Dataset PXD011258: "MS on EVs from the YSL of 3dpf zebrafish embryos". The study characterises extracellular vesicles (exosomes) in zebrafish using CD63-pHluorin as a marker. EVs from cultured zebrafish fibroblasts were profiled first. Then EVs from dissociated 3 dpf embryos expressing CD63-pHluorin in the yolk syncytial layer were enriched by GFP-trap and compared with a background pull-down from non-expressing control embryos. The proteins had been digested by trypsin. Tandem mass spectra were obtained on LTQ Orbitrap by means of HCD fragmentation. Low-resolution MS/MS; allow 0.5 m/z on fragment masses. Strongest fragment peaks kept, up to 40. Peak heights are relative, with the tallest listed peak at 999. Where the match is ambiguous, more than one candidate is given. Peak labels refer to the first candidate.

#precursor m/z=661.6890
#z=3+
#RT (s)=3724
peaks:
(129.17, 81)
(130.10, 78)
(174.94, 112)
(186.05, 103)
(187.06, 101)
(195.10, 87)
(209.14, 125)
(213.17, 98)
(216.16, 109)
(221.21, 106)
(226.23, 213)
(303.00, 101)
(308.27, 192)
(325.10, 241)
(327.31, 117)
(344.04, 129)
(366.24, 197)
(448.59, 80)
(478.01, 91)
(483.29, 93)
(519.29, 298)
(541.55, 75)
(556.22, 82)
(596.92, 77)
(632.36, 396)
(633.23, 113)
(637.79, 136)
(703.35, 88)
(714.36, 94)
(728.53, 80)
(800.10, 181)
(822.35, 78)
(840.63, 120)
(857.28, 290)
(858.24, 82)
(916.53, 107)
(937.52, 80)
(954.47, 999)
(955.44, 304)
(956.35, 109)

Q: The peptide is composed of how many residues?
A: Its length is 20 residues.

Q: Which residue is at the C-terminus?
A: R (arginine).

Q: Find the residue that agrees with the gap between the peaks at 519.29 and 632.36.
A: Between the peaks lies a gap of 113.07, matching leucine or isoleucine (L/I), for which the residue mass is 113.08.

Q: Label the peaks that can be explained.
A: [(954.47, "y10"), (478.01, "y10^2+"), (209.14, "b2"), (308.27, "b3"), (519.29, "b5"), (632.36, "b6"), (366.24, "b7^2+"), (916.53, "b9"), (714.36, "b7-NH3"), (633.23, "b6 13C"), (955.44, "y10 13C")]

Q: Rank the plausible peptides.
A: HAVPNLVANLPGGGQSQPAR
Match confidence: near certain

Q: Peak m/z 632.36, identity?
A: m/z 632.36 = b6; the first 6 residues (HAVPNL), charge 1+.

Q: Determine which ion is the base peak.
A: The peak at m/z 954.47 belongs to y10, i.e. the last 10 residues (PGGGQSQPAR), charge 1+.